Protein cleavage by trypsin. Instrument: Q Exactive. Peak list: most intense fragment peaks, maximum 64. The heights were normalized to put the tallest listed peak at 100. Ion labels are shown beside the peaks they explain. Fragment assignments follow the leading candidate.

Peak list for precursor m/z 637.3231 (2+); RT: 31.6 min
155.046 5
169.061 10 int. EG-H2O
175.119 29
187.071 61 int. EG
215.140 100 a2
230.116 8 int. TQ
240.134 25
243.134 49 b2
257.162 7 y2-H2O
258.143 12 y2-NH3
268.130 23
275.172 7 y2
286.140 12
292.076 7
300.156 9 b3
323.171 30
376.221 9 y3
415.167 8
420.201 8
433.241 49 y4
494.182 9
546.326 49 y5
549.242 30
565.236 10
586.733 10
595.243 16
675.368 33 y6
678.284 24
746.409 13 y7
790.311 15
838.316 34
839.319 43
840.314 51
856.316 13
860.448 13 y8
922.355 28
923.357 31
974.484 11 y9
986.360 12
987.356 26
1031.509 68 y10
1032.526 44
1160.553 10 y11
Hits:
1. LEGNNAELGTQK (almost certain)
Error: +0.5 ppm
Explained intensity: 49%
Cleavages seen: 10 of 11
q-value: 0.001